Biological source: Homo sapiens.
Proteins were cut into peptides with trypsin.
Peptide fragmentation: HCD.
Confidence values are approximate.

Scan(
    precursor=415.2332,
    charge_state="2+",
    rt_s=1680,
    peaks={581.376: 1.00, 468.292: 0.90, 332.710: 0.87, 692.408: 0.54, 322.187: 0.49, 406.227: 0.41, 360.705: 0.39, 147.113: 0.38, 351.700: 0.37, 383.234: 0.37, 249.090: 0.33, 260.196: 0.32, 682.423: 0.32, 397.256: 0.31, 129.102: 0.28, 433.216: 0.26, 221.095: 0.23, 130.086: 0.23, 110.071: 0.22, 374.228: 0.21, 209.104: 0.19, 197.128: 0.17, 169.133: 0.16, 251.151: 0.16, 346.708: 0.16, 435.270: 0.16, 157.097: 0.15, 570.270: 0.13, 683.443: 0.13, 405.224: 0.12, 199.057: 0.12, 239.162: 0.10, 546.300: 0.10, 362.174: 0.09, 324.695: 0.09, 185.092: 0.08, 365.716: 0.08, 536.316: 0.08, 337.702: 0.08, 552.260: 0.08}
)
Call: M[Oxidation]TLAHIK
Estimated probability: 99%
Close rivals: none found
Modified residues: oxidation on M1
Calculated monoisotopic mass: 828.4528 Da
Mass error: -1.1 ppm
Matched intensity: 69%
Bonds covered: 6 of 6
Protein: MHC class I polypeptide-related sequence A (MICA, Q29983)
Position in protein: 98-104
Protein's organism: Homo sapiens
Measured neutral mass: 828.452 Da
Residues whose order the peaks leave open: none
Fragment assignments: [(110.071, "immonium H"), (129.102, "y1-H2O"), (130.086, "y1-NH3"), (147.113, "y1"), (185.092, "b2-CH4SO"), (209.104, "AH internal"), (221.095, "a2"), (249.090, "b2"), (251.151, "HI internal"), (260.196, "y2"), (322.187, "LAH internal"), (332.710, "y6-H2O 2+"), (362.174, "b3"), (383.234, "parent-CH4SO 2+"), (397.256, "y3"), (406.227, "parent-H2O 2+"), (435.270, "LAHI internal"), (468.292, "y4"), (552.260, "b5-H2O"), (570.270, "b5"), (581.376, "y5"), (682.423, "y6")]